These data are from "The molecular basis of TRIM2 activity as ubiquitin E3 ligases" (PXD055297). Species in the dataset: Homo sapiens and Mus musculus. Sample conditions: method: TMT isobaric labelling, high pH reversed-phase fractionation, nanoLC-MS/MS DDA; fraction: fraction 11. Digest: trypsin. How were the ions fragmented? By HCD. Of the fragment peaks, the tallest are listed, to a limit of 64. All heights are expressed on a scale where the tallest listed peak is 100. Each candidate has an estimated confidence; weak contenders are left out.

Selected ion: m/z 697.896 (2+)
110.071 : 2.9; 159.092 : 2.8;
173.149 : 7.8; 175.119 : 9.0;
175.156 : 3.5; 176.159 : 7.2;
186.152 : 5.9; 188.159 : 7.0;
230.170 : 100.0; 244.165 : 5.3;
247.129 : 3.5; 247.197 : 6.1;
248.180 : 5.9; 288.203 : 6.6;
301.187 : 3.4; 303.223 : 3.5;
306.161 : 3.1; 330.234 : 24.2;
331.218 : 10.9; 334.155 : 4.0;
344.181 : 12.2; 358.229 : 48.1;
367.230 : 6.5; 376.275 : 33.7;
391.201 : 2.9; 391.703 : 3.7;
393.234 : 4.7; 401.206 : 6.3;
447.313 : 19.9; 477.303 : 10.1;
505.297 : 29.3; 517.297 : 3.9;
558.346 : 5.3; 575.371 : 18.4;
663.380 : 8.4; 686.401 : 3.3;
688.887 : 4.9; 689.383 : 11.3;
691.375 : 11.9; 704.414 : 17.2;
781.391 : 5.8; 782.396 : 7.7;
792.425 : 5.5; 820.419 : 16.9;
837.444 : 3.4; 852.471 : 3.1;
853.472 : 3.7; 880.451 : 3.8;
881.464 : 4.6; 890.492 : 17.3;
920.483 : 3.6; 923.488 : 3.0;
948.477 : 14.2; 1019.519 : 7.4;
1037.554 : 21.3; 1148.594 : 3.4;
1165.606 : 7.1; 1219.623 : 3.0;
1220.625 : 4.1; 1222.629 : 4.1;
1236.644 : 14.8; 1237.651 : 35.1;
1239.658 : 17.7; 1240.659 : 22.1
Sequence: [+229.1629]-QFWEQAK[+229.1629] 0.99
Formula: C60[13C]8H101N13[15N]2O16
Monoisotopic mass: 1393.7760 Da
Explained intensity: 62%
Bond coverage: 6 of 6
Specificity: one end was not made by the enzyme
Order taken from the database: none
Fragment annotation: cleaved tag (230.170); b1 (358.229); y1 (376.275); b2 (505.297); a1 (330.234); y6 (1037.554); y2 (447.313); y3 (575.371); y5 (890.492); y4 (704.414); b4 (820.419); b5 (948.477); b3 (691.375); parent-NH3 2+ (689.383); a2 (477.303); a3 (663.380); b6 (1019.519); a4 (792.425); y3-NH3 (558.346); parent-H2O 2+ (688.887); int FW (334.155); a5 (920.483); y4-H2O (686.401); int FW-CO (306.161); imm(W) (159.092)